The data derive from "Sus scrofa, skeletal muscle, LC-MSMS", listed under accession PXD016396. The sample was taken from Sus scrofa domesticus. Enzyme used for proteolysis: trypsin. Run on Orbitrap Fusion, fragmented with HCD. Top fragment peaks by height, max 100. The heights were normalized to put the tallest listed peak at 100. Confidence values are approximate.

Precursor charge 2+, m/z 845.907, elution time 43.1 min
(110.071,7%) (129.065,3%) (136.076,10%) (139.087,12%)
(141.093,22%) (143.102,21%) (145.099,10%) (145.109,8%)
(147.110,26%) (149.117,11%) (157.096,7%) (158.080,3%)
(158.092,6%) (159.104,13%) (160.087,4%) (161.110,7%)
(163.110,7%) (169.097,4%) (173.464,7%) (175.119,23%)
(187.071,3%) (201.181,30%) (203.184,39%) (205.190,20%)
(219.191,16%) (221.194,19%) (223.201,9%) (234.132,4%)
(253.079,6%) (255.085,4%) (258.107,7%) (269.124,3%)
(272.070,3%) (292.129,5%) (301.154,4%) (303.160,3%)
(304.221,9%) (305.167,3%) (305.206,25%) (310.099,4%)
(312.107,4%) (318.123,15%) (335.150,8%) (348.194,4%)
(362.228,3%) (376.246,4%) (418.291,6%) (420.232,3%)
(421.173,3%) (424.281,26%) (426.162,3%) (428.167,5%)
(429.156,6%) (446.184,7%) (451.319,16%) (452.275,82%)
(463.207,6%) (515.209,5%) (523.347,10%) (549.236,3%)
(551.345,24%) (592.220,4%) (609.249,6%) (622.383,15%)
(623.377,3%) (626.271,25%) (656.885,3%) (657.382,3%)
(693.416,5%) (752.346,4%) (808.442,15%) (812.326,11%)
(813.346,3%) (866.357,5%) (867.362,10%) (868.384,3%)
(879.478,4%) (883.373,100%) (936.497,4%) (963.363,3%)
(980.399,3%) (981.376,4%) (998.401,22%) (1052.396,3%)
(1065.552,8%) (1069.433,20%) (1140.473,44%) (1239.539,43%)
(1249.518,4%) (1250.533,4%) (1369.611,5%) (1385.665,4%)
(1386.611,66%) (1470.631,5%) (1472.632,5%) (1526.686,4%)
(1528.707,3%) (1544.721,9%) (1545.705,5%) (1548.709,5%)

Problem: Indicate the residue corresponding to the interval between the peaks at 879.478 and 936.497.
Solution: It works out to 57.019, which fits glycine (G) (residue mass 57.021).

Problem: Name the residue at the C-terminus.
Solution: It is arginine (R).

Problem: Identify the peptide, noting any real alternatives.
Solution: (itraq8)-FVAADAGEYQC(cam)R (very high, 99%)

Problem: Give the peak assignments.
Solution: 129.07 [int AG], 136.08 [immonium Y], 158.09 [y1-NH3], 175.12 [y1], 187.07 [int AD], 258.11 [int AAD], 292.13 [int YQ], 318.12 [y2-NH3], 335.15 [y2], 421.17 [int EYQ], 424.28 [a1], 446.18 [y3-NH3], 452.28 [b1], 463.21 [y3], 523.35 [a2], 551.35 [b2], 609.25 [y4-NH3], 622.38 [b3], 626.27 [y4], 693.42 [b4], 808.44 [b5], 812.33 [y6], 866.36 [y7-NH3], 879.48 [b6], 883.37 [y7], 936.50 [b7], 980.40 [y8-H2O], 981.38 [y8-NH3], 998.40 [y8], 1052.40 [y9-NH3], 1065.55 [b8], 1069.43 [y9], 1140.47 [y10], 1239.54 [y11]

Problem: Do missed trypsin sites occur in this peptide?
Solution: None present.

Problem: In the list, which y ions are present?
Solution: y1, y2, y3, y4, y6, y7, y8, y9, y10 and y11.

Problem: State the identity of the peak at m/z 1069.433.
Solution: m/z 1069.433 is due to y9, that is, the last 9 residues (ADAGEYQCR), charge 1+.

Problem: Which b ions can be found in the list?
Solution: b1, b2, b3, b4, b5, b6, b7 and b8.